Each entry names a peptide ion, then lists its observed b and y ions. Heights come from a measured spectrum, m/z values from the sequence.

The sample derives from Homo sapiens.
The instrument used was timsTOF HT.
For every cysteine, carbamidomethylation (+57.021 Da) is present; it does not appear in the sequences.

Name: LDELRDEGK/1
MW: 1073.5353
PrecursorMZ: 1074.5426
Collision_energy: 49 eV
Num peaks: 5
358.161 73 b3
604.305 91 y5
742.373 43 b6
846.432 100 y7
871.416 27 b7

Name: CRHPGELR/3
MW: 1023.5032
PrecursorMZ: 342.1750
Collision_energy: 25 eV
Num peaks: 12
227.603 21 b3 2+
286.164 11 y5 2+
288.203 53 y2
304.640 25 b5 2+
317.139 71 b2
369.161 20 b6 2+
417.246 12 y3
454.198 42 b3
474.267 100 y4
571.320 41 y5
608.272 8 b5
737.315 9 b6

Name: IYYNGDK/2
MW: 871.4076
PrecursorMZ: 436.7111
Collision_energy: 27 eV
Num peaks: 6
262.140 16 y2
277.155 18 b2
319.161 23 y3
433.204 41 y4
596.267 62 y5
759.331 100 y6

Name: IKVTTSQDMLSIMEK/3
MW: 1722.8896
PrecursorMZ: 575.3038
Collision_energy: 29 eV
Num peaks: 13
360.702 70 y6 2+
407.196 68 y3
437.237 86 b8 2+
607.312 67 y5
630.382 29 b6
720.396 28 y6
758.441 45 b7
851.437 100 y7
873.468 27 b8
966.463 54 y8
1004.508 42 b9
1117.592 36 b10
1181.554 34 y10

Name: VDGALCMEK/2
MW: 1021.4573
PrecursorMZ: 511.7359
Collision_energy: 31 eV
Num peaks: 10
272.124 7 b3
276.155 21 y2
343.161 10 b4
407.196 26 y3
456.245 7 b5
567.227 32 y4
680.311 72 y5
751.348 11 y6
808.369 100 y7
923.396 94 y8